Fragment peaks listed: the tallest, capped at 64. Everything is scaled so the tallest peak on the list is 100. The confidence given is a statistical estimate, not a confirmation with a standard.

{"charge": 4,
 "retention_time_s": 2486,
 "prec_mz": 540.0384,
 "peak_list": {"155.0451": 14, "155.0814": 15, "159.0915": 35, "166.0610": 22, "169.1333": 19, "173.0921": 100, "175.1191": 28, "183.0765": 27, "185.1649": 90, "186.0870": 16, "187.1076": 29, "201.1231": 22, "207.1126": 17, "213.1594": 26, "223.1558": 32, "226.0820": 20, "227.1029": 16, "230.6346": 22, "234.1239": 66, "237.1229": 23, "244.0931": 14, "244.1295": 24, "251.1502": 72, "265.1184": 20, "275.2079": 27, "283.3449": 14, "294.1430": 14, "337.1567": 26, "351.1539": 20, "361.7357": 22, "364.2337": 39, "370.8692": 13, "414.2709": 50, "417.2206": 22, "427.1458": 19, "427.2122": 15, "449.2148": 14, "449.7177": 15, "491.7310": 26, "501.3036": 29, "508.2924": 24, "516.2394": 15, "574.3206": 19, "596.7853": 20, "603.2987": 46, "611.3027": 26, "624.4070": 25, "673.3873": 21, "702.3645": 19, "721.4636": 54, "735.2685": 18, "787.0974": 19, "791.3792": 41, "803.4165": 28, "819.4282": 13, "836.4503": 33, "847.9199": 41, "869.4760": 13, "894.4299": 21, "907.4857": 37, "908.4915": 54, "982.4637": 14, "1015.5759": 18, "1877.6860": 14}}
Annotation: 175.1191 = y1 +R, 230.6346 = y3 2+ +ER, 427.2122 = y6 2+ +YTE, 982.4637 = y7 +E, 491.7310 = y7 2+, 791.3792 = y12 2+, 847.9199 = y13 2+ +L, 611.3027 = y14 3+ +H, 213.1594 = b2 +VI, 596.7853 = y9-NH3 2+, 185.1649 = a2
Peptide: VILHLKEDQVEYTEERR
Confidence: 0.99
Modifications: none
Elemental formula: C94H153N27O31
Theoretical neutral mass: 2156.1226 Da
Precursor mass error: +0.9 ppm
Explained intensity: 20%
Cleavages seen: 8 of 16

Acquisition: Biological source: Dicentrarchus labrax. Experimental condition: material: liver; time: 85 days of feeding. Digestion of the proteins employed trypsin. The peptides were measured on Q Exactive.